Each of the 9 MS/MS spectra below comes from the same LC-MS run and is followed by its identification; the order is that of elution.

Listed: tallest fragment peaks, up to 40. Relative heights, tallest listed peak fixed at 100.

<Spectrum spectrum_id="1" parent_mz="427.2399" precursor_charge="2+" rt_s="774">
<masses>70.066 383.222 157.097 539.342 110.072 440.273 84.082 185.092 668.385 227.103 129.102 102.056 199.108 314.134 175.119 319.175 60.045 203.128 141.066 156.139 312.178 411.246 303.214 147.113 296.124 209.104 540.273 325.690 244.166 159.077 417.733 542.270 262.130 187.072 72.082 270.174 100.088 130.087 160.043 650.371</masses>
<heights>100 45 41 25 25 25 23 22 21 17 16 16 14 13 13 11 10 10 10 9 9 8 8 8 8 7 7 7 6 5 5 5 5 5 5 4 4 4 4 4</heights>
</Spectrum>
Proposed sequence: SPEVHRK with an M+1 precursor, 0.99
Mods: none
Theoretical neutral mass: 851.4613 Da
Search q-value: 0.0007
Residues whose order the peaks leave open: none
Identified fragments: immonium P at 70.066, y6²⁺ at 383.222, a2 at 157.097, y4 at 539.342, immonium H at 110.072, y3 at 440.273, immonium K-NH3 at 84.082, b2 at 185.092, y5 at 668.385, internal PE at 227.103, y1-H2O at 129.102, immonium E at 102.056, internal PE-CO at 199.108, b3 at 314.134, a1 at 60.045, y2 at 303.214, y1 at 147.113, b3-H2O at 296.124, y5-H2O²⁺ at 325.690, precursor-H2O²⁺ at 417.733, immonium V at 72.082, y4²⁺ at 270.174, y1-NH3 at 130.087, y5-H2O at 650.371

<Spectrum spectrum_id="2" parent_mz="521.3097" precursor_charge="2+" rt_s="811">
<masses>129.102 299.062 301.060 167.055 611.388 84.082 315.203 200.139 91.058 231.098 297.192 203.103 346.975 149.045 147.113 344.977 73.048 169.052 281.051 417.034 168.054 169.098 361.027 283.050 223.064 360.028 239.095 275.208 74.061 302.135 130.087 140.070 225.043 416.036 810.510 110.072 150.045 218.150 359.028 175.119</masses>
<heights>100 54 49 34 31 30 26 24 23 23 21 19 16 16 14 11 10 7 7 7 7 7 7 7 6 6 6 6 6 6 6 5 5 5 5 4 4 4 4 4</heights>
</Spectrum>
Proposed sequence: TEAKPAKPAK with an M+1 precursor, 0.99
Mods: none
Theoretical neutral mass: 1039.6026 Da
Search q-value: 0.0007
Taxon: Mycolicibacterium smegmatis
Residues whose order the peaks leave open: T1-E2, P5-K7
Identified fragments: y1-H2O at 129.102, y6 at 611.388, immonium K-NH3 at 84.082, y3 at 315.203, y2-H2O at 200.139, b2 at 231.098, y3-H2O at 297.192, a2 at 203.103, y1 at 147.113, a1 at 74.061, b3 at 302.135, y1-NH3 at 130.087, y2 at 218.150

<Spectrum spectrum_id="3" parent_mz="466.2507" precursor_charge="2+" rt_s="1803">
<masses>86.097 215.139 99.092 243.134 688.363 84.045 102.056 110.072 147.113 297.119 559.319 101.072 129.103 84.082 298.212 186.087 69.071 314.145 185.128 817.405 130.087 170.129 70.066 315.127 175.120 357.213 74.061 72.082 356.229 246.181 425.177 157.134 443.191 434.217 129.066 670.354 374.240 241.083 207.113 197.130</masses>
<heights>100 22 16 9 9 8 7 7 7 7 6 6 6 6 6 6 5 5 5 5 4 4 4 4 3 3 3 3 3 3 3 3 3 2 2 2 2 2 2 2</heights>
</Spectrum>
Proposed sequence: IEEGQQVK with an M+1 precursor, 0.99
Mods: none
Theoretical neutral mass: 929.4818 Da
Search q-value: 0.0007
Taxon: Mycolicibacterium smegmatis
Residues whose order the peaks leave open: G4-Q5
Identified fragments: immonium L/I at 86.097, a2 at 215.139, b2 at 243.134, y6 at 688.363, immonium E-H2O at 84.045, immonium E at 102.056, y1 at 147.113, internal EGQ-H2O at 297.119, y5 at 559.319, immonium Q at 101.072, y1-H2O at 129.103, immonium K-NH3 at 84.082, internal GQ at 186.087, internal GQQ at 314.145, y7 at 817.405, y1-NH3 at 130.087, internal EGQ at 315.127, y3-NH3 at 357.213, immonium V at 72.082, y3-H2O at 356.229, y2 at 246.181, internal EGQQ at 443.191, y6-H2O at 670.354, y3 at 374.240

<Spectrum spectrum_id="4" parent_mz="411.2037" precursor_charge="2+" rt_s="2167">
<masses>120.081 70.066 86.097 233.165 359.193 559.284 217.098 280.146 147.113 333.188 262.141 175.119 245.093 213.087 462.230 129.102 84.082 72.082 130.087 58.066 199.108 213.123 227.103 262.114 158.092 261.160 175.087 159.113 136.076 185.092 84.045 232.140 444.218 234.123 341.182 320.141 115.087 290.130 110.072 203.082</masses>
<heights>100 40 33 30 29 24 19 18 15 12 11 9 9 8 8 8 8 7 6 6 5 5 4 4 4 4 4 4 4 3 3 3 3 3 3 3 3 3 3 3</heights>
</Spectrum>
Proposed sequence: FNPETGR with an M+1 precursor, 0.99
Mods: none
Theoretical neutral mass: 819.3875 Da
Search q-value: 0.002
Taxon: Mycolicibacterium smegmatis
Residues whose order the peaks leave open: F1-N2
Identified fragments: immonium F at 120.081, immonium P at 70.066, y5 at 559.284, y5²⁺ at 280.146, y3 at 333.188, y1 at 175.119, b2-NH3 at 245.093, y4 at 462.230, internal PE-CO at 199.108, internal PE at 227.103, y1-NH3 at 158.092, immonium E-H2O at 84.045, y2 at 232.140, y4-H2O at 444.218, a2 at 234.123

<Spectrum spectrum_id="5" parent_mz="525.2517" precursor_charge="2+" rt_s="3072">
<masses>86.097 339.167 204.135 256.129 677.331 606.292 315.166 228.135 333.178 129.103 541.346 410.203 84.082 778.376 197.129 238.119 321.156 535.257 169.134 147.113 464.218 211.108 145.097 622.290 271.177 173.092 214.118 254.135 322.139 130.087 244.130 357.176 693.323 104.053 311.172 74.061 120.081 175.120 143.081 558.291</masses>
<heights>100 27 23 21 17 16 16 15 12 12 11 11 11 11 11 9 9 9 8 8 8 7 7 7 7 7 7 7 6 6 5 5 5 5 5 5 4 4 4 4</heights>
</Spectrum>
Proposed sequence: (fo)-NLTAAAM(ox)EGK, 0.85
Mods: formylation on the N-terminus and oxidation on M7
Theoretical neutral mass: 1048.4859 Da
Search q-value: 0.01
Taxon: Mycolicibacterium smegmatis
Residues whose order the peaks leave open: N1-L2, A5-M7
Identified fragments: immonium L/I at 86.097, b3-H2O at 339.167, y2 at 204.135, b2 at 256.129, y3-H2O at 315.166, a2 at 228.135, y3 at 333.178, y1-H2O at 129.103, b4-H2O at 410.203, immonium K-NH3 at 84.082, b2-H2O at 238.119, y1 at 147.113, internal TA-CO at 145.097, y6 at 622.290, internal TA at 173.092, internal AAA at 214.118, y1-NH3 at 130.087, internal TAA at 244.130, b3 at 357.176, y7 at 693.323, immonium M at 104.053, immonium T at 74.061, internal AA at 143.081, y6-CH4SO at 558.291

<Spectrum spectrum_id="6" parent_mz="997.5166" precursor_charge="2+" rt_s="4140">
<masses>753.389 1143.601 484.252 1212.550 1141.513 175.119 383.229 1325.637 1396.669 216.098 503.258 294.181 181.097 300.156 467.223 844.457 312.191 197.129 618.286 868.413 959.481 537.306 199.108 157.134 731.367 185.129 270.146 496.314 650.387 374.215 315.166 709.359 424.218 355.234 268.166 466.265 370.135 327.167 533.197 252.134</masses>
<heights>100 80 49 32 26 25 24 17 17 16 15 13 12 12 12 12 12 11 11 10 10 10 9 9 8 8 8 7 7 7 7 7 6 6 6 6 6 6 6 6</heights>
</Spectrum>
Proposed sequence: ITAPTLAIAGTDDPATPPDR with an M+1 precursor, 0.90
Mods: none
Theoretical neutral mass: 1992.0164 Da
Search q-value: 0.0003
Residues whose order the peaks leave open: I1-P4, T5-L6, G10-D12, P14-T16, P17-D19
Identified fragments: y7 at 753.389, y4 at 484.252, y12 at 1212.550, y11 at 1141.513, y1 at 175.119, b4 at 383.229, y13 at 1325.637, y14 at 1396.669, internal PTL-H2O at 294.181, internal PT-H2O at 181.097, y4-NH3 at 467.223, internal PTL at 312.191, b2-H2O at 197.129, y8 at 868.413, internal PT at 199.108, internal LA-CO at 157.134, internal LA at 185.129, internal TAP at 270.146, internal PTLAI at 496.314, b7-H2O at 650.387, a4 at 355.234, b3-H2O at 268.166, b5-H2O at 466.265, internal TAP-H2O at 252.134

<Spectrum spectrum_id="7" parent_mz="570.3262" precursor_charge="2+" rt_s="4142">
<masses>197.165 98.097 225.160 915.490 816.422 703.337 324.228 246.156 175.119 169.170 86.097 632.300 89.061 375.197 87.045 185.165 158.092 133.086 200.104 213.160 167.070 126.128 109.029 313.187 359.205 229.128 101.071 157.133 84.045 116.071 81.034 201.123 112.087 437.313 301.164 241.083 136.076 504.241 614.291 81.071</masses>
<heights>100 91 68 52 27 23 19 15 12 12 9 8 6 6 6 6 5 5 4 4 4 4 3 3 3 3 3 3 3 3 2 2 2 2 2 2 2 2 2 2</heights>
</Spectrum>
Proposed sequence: (+26)-VVVLAQEEAR, 0.85
Mods: an acetaldehyde adduct on the N-terminus
Theoretical neutral mass: 1138.6346 Da
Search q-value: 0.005
Taxon: Mycolicibacterium smegmatis
Residues whose order the peaks leave open: V1-V2
Identified fragments: a2 at 197.165, a1 at 98.097, b2 at 225.160, y8 at 915.490, y7 at 816.422, y6 at 703.337, b3 at 324.228, y2 at 246.156, y1 at 175.119, immonium L/I at 86.097, y5 at 632.300, y3 at 375.197, internal VL-CO at 185.165, y1-NH3 at 158.092, internal AQ at 200.104, internal VL at 213.160, internal LAQ at 313.187, y2-NH3 at 229.128, immonium Q at 101.071, immonium E-H2O at 84.045, immonium R-NH3 at 112.087, b4 at 437.313, y4 at 504.241, y5-H2O at 614.291

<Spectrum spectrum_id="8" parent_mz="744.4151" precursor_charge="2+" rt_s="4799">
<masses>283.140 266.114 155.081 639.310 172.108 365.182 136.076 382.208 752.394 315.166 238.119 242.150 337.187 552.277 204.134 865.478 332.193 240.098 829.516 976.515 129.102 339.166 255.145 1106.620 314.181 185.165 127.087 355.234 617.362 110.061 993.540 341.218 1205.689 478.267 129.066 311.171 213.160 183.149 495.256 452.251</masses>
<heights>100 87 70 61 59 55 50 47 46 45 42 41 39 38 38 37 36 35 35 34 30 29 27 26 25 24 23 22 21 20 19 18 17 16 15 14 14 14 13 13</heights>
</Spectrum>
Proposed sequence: (+26)-QQVIQLLSGYQGK, 0.90
Mods: an acetaldehyde adduct on the N-terminus
Theoretical neutral mass: 1486.8144 Da
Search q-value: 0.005
Taxon: Mycolicibacterium smegmatis
Residues whose order the peaks leave open: G12-K13
Identified fragments: b2 at 283.140, b2-NH3 at 266.114, b1 at 155.081, y6 at 639.310, b3-NH3 at 365.182, immonium Y at 136.076, b3 at 382.208, y7 at 752.394, y3-NH3 at 315.166, internal IQ at 242.150, y5 at 552.277, y2 at 204.134, y8 at 865.478, y3 at 332.193, y9-NH3 at 976.515, y1-H2O at 129.102, a2 at 255.145, y10 at 1106.620, y3-H2O at 314.181, internal VI-CO at 185.165, a1 at 127.087, internal IQL at 355.234, y9 at 993.540, internal QVI at 341.218, y11 at 1205.689, b4-NH3 at 478.267, internal VI at 213.160, y4 at 495.256

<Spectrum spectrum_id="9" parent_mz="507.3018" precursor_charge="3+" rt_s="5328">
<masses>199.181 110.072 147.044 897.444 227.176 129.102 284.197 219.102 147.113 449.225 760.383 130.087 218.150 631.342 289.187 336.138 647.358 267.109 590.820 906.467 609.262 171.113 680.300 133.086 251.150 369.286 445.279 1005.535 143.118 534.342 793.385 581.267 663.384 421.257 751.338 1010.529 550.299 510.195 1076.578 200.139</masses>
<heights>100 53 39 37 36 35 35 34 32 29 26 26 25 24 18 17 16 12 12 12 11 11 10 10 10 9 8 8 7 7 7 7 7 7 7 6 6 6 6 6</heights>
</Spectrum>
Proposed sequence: ILLGLIHEGEGVAAK, 0.99
Mods: none
Theoretical neutral mass: 1518.8770 Da
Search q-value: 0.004
Taxon: Mycolicibacterium smegmatis
Residues whose order the peaks leave open: G4-L5, G9-E10, G11-V12
Identified fragments: a2 at 199.181, immonium H at 110.072, y9 at 897.444, b2 at 227.176, y1-H2O at 129.102, internal LLG at 284.197, y1 at 147.113, y9²⁺ at 449.225, y8 at 760.383, y1-NH3 at 130.087, y2 at 218.150, y7 at 631.342, y3 at 289.187, y13²⁺ at 647.358, internal HE at 267.109, y12²⁺ at 590.820, internal LG at 171.113, internal IH at 251.150, y5 at 445.279, internal LG-CO at 143.118, internal GLIH at 421.257, y10 at 1010.529, y2-H2O at 200.139

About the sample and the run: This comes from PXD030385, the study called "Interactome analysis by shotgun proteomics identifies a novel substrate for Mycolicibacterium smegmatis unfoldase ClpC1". Source species: Mycolicibacterium smegmatis MC2 155. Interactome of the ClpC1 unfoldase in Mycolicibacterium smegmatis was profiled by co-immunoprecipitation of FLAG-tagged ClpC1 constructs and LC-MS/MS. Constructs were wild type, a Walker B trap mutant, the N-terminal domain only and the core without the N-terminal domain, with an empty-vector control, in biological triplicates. Sample details: strain: MC2155; treatment: anti-FLAG co-immunoprecipitation. The enzyme used for digestion was trypsin. Data acquired on Q Exactive.